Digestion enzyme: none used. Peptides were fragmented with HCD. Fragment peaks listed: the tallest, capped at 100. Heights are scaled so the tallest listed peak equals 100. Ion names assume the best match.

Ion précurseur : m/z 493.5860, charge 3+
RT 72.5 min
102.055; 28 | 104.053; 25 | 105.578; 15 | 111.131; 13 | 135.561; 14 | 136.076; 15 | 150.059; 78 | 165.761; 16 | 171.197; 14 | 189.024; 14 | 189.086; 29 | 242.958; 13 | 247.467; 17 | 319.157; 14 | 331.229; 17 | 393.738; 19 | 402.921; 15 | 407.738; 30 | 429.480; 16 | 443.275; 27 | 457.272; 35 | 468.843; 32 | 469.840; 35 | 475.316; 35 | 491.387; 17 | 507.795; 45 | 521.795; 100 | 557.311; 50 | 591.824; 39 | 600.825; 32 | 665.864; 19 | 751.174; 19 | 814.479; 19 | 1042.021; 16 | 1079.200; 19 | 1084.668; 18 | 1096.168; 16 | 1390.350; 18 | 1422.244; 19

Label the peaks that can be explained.
150.059 -> y1 | 814.479 -> b7 | 407.738 -> b7²⁺ | 457.272 -> b8²⁺ | 521.795 -> b9²⁺ | 557.311 -> b10²⁺ | 600.825 -> b11²⁺ | 591.824 -> b11-H2O²⁺ | 102.055 -> immonium E | 104.053 -> immonium M | 136.076 -> immonium Y

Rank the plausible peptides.
RPRAVYAVEASEM (confidence 0.99)

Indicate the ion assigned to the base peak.
m/z 521.795 is identified as b9²⁺, representing the first 9 residues (RPRAVYAVE), charge 2+.

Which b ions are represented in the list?
b7, b8, b9, b10 and b11.

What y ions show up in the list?
y1.